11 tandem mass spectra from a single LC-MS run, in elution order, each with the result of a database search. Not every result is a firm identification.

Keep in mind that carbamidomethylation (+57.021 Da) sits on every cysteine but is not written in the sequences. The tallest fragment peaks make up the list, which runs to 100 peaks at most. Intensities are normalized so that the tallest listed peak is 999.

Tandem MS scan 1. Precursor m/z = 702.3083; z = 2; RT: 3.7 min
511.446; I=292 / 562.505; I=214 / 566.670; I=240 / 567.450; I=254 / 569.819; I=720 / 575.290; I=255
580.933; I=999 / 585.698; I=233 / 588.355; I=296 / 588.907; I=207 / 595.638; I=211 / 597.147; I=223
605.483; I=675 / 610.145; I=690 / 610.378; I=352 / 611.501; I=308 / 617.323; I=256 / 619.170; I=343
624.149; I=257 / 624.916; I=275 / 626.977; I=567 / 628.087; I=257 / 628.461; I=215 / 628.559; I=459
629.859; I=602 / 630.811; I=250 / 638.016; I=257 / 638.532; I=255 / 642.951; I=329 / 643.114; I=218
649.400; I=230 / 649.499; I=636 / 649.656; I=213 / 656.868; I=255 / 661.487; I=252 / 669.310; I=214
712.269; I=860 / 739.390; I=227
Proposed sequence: unassigned

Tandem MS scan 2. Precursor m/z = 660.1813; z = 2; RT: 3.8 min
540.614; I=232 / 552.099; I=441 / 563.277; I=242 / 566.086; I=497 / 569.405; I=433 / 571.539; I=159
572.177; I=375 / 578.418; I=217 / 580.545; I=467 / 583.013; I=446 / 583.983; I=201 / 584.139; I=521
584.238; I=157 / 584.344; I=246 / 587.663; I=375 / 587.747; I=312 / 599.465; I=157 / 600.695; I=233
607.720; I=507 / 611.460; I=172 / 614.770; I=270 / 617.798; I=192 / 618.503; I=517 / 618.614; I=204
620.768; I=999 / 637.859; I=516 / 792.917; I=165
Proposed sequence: no reliable match

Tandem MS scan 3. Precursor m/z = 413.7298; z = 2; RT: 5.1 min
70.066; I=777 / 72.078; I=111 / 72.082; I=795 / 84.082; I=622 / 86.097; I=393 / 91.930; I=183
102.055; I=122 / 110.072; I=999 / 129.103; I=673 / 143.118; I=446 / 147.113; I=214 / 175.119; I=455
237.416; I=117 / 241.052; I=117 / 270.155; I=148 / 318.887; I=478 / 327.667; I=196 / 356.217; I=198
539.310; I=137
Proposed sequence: no confident match

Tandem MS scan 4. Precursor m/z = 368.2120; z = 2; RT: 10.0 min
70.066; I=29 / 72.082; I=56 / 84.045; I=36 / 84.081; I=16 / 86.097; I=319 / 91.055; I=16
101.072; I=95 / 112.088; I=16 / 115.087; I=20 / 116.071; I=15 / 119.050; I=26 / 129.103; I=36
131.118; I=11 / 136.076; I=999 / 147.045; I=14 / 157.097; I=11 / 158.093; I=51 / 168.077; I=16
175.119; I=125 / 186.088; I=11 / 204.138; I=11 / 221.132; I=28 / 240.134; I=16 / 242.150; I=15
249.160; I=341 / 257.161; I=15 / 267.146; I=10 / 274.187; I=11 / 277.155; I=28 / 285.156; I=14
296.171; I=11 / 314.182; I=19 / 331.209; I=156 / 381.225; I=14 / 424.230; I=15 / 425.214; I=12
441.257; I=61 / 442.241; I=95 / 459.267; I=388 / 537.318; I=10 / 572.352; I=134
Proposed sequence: none found

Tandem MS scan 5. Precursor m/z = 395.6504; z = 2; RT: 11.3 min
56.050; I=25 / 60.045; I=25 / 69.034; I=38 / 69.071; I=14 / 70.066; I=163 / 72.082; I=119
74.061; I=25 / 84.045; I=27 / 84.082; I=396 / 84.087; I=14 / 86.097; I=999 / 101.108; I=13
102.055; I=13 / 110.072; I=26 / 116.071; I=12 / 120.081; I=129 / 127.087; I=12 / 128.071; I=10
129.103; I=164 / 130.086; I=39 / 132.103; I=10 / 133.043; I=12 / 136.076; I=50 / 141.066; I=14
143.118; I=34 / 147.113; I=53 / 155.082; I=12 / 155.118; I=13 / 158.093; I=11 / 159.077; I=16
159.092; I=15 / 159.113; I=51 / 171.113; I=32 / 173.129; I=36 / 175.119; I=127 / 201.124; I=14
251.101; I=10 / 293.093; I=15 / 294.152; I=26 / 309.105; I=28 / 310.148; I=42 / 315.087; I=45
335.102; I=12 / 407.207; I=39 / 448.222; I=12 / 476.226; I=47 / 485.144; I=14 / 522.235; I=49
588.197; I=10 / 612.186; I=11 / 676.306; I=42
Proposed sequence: not identified

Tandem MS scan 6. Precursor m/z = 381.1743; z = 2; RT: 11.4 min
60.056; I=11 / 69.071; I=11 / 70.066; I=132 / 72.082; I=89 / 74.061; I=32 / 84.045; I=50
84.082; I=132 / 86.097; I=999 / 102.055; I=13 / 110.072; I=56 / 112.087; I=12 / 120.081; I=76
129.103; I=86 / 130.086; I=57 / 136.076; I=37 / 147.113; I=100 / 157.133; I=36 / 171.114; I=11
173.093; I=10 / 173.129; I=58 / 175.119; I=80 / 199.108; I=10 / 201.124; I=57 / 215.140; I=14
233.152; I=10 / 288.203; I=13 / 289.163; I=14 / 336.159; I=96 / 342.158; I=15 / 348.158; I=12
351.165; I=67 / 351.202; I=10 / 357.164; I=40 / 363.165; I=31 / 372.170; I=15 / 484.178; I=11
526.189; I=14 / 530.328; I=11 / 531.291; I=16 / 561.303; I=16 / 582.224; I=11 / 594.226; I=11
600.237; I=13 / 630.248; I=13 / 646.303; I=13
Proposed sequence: no confident match

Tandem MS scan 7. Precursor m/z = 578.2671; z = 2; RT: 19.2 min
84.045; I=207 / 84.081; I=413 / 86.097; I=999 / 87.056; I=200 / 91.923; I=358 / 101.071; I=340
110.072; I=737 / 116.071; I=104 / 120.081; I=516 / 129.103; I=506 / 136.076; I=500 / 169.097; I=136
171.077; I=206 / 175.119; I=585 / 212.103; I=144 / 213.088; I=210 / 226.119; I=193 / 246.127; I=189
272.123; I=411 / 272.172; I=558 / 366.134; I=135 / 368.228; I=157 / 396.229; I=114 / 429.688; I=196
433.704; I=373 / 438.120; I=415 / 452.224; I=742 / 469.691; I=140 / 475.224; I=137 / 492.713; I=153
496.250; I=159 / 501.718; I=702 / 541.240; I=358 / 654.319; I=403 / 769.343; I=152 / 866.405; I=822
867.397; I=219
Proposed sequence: no reliable match

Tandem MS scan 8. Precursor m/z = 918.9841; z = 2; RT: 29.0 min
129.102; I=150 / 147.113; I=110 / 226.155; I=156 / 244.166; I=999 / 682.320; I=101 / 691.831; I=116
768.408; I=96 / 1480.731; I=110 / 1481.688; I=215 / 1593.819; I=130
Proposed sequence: KEESGKNIQQSNHLPK, probability 0.60 / VPSEPKELEENEVIPK, probability 0.10
Identified fragments, assuming the first: 129.10 = y1-H2O; 147.11 = y1; 226.16 = y2-H2O; 244.17 = y2; 1480.73 = b13; 1593.82 = b14

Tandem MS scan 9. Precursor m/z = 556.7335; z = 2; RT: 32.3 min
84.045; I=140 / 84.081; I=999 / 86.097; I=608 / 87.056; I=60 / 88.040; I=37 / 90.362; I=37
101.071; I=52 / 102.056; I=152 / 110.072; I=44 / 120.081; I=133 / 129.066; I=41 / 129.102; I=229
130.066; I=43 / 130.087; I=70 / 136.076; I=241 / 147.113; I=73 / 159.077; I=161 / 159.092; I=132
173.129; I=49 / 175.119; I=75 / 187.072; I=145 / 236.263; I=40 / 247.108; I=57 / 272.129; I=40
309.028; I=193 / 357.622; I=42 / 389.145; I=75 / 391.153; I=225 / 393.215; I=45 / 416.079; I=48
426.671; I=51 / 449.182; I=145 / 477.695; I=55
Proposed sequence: none found

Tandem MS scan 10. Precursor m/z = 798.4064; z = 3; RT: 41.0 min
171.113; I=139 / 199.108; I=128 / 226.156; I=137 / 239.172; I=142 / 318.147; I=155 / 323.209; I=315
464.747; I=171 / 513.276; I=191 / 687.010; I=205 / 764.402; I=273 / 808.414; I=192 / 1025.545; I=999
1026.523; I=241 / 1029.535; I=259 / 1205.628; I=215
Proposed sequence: none found

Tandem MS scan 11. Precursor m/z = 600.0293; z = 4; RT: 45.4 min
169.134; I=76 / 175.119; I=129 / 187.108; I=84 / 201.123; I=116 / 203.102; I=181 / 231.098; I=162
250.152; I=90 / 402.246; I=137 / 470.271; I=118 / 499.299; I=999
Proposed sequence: NNM[+15.9949]EITWTPM[+15.9949]NATSAFGPNLR, probability 0.25
Identified fragments: 175.12 = y1; 250.15 = y4++; 402.25 = y3; 499.30 = y4

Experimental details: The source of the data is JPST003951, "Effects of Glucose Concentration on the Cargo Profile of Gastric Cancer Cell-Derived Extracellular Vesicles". This sample is of Mus musculus origin. Recorded for this sample: strain: GAN-KP gastric cancer cells; material: extracellular vesicles from conditioned medium. The protease used was trypsin. MS used: Q Exactive.